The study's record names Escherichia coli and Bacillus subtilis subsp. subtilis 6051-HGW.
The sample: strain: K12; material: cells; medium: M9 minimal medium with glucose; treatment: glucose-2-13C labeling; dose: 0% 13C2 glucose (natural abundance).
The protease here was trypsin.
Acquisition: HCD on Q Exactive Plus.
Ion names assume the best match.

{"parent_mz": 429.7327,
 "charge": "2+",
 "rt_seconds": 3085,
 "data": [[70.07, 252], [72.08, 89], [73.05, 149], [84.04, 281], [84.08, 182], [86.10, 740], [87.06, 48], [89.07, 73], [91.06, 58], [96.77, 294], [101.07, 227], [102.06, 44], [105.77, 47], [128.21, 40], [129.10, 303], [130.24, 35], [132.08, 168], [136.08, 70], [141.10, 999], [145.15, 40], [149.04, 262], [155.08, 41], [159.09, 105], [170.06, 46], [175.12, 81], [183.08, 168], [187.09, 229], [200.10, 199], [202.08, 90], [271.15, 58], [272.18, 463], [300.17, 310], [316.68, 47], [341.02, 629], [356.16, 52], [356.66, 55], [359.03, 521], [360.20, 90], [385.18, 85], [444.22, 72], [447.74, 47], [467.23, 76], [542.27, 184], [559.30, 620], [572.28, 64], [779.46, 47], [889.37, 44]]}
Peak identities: 84.04 is imm(Q-NH3) | 86.10 is imm(L/I) | 101.07 is imm(Q) | 159.09 is imm(W) | 175.12 is y1 | 272.18 is a2 | 300.17 is b2 | 360.20 is y3 | 385.18 is internal QAGQ | 542.27 is y5-NH3 | 559.30 is y5
Leading candidate: LWQAGQR
Reliability: 0.70
Alternatives: something else, probability 0.30